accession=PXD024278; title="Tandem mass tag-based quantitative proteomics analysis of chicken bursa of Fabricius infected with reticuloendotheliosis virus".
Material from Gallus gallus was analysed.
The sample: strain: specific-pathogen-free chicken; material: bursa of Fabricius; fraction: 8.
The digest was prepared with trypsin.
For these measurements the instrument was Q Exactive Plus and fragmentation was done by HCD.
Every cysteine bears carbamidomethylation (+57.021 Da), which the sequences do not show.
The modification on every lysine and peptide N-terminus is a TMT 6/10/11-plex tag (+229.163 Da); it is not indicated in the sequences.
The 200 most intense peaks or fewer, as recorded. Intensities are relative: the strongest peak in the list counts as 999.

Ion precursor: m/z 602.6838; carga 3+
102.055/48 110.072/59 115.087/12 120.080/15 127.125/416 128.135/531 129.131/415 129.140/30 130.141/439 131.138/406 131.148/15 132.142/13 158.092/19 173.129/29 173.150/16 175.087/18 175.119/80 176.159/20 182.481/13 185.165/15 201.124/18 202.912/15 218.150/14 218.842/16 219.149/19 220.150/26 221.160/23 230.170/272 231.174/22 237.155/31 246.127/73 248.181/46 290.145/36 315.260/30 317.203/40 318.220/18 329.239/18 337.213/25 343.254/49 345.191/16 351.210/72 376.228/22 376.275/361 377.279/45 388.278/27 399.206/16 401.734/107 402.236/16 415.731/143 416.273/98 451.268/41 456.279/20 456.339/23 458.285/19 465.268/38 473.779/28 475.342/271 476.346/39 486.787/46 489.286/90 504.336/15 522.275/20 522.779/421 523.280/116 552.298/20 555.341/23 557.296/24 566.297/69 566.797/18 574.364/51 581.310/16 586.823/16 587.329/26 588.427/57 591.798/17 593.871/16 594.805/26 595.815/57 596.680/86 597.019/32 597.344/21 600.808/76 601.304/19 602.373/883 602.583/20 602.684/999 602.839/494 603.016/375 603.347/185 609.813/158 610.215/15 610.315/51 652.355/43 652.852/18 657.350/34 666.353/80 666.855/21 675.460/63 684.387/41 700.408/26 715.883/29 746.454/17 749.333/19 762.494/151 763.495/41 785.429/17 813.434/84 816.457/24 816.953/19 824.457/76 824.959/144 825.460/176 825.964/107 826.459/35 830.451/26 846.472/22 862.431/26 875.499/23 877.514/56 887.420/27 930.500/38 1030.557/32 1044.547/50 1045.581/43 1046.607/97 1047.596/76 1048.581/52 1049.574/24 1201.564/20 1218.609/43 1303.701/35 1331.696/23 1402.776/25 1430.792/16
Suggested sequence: SRVEEVDSSLVK
Posterior probability: 99%
Elemental formula: C72[13C]8H138N18[15N]2O26
Precursor mass error: -0.3 ppm
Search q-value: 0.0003
Neutral mass: 1805.030 Da
Residues the ladder does not order: V3-E4
Labelled peaks: 102.055 immonium E, 127.125 reporter ion, 128.135 reporter ion, 129.131 reporter ion, 129.140 reporter ion, 130.141 reporter ion, 131.138 reporter ion, 131.148 reporter ion, 132.142 reporter ion iso1, 173.129 internal SL-28, 201.124 internal SL, 230.170 intact tag, 231.174 intact tag iso1, 237.155 b2^2, 317.203 b1, 351.210 b4^2, 376.275 y1, 377.279 y1 iso1, 415.731 b5^2, 456.279 b2-17, 465.268 b6^2, 475.342 y2, 476.346 y2 iso1, 522.779 b7^2, 523.280 b7^2 iso1, 555.341 b3-17, 557.296 b8-18^2, 566.297 b8^2, 566.797 b8^2 iso1, 588.427 y3, 596.680 prec-18^3, 597.019 prec-18^3 iso1, 600.808 b9-18^2, 602.684 prec^3, 603.016 prec^3 iso1, 603.347 prec^3 iso2, 609.813 b9^2, 610.315 b9^2 iso1, 657.350 b10-18^2, 666.353 b10^2, 666.855 b10^2 iso1, 675.460 y4, 684.387 b4-17, 715.883 b11^2, 762.494 y5, 763.495 y5 iso1, 813.434 b5-17, 830.451 b5, 877.514 y6, 1044.547 b7, 1218.609 b9, 1303.701 a10, 1331.696 b10, 1402.776 a11, 1430.792 b11